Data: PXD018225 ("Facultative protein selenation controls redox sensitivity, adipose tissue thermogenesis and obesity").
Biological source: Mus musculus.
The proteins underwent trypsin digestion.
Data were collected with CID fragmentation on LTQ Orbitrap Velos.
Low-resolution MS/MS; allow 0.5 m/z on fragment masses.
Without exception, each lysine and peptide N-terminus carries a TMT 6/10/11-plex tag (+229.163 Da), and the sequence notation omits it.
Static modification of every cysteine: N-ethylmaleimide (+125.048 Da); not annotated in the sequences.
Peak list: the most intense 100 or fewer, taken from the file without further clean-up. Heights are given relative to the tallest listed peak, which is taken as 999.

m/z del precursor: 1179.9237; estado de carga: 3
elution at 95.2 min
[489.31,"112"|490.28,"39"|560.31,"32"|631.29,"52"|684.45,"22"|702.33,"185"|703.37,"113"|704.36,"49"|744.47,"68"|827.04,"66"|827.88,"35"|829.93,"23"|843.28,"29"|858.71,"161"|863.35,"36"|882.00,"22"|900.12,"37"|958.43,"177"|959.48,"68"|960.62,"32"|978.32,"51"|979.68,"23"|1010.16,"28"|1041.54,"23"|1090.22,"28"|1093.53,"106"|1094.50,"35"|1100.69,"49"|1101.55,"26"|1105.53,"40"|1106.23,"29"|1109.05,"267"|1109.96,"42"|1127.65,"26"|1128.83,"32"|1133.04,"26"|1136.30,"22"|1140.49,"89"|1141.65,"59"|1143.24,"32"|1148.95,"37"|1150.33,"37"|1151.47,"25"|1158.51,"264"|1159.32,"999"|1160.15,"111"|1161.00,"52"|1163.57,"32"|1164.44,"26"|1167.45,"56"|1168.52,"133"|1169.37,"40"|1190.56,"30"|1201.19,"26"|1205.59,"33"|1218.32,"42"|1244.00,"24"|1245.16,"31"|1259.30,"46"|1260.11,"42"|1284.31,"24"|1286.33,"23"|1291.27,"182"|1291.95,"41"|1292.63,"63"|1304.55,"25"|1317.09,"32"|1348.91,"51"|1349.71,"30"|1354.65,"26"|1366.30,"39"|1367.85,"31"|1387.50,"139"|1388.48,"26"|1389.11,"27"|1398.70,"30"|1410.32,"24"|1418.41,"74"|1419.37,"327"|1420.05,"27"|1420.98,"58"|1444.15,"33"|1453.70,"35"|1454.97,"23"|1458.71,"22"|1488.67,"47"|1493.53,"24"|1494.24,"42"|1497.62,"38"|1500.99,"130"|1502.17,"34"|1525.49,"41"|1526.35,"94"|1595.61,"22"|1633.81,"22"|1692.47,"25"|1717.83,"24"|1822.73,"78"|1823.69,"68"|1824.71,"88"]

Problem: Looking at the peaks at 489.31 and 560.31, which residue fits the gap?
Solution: Between the peaks lies a gap of 71.00, matching alanine (A), for which the residue mass is 71.04.

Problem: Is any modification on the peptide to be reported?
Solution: Yes: oxidation on M9.

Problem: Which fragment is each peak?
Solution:
489.31 → b3
490.28 → b3 13C
560.31 → b4
631.29 → b5
702.33 → y6
744.47 → b6
858.71 → b13^2
863.35 → y14^2
958.43 → b8
959.48 → b8 13C
1105.53 → b9
1158.51 → y18-18^2
1159.32 → y18-17^2
1822.73 → y15
1823.69 → y15 13C

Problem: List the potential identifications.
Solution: SGDAAIVDM(+15.99)VPGKPMCVESFSDYPPLGR (99%)

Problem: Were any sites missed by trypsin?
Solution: Count: 0.

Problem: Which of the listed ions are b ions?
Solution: b3, b4, b5, b6, b8, b9 and b13.